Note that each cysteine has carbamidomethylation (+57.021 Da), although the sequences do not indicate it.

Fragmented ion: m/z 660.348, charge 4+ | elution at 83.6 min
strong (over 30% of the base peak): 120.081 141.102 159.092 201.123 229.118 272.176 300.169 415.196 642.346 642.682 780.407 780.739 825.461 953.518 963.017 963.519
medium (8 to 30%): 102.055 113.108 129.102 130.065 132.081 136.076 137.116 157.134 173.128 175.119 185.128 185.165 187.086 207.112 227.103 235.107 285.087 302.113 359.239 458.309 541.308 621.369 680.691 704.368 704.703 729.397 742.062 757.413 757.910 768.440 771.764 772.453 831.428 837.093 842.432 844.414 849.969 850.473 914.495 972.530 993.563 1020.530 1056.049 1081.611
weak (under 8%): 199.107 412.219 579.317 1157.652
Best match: IWDLADPEGKGFLDKQGFYVALR
How sure: very high, 99%
Chemical formula: C124H184N30O34
Theoretical neutral mass: 2637.3591 Da
Explained intensity: 76%
Source protein: Epidermal growth factor receptor substrate 15-like 1 (EPS15L1, Q9UBC2)
Position in protein: 56-78
Protein's organism: Homo sapiens
Order taken from the database: G9-K10, G11-D14, A21-L22
Fragment annotation: 102.055 Imm-E, 120.081 Imm-F, 136.076 Imm-Y, 157.134 internal LA-CO, 159.092 Imm-W, 175.119 y1+, 185.128 internal LA, 199.107 internal PE-CO, 201.123 internal DL-CO, 227.103 internal PE, 229.118 internal DL, 272.176 a2+, 300.169 b2+, 302.113 internal WD, 359.239 y3+, 412.219 internal PEGK, 415.196 b3+, 458.309 y4+, 541.308 y9++, 621.369 y5+, 642.346 y17+++, 642.682 y17+++ M+1, 680.691 y18+++, 704.368 y19+++, 704.703 y19+++ M+1, 742.062 y20+++, 757.413 y13++, 757.910 y13++ M+1, 768.440 y6+, 780.407 y21+++, 780.739 y21+++ M+1, 825.461 y7+, 842.432 y22+++, 849.969 y15++, 850.473 y15++ M+1, 914.495 y16++, 953.518 y8+, 963.017 y17++, 963.519 y17++ M+1, 1020.530 y18++, 1056.049 y19++, 1081.611 y9+

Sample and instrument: The sample analysed here came from Homo sapiens. The sample: extract: whole proteome; method: triplex SILAC (light/medium/heavy), basic reversed-phase fractionation, Q Exactive; silac mix: light DMSO, medium lenalidomide 1 uM, heavy lenalidomide 10 uM; fraction: 04. Digestion: trypsin. Spectra were acquired by HCD fragmentation.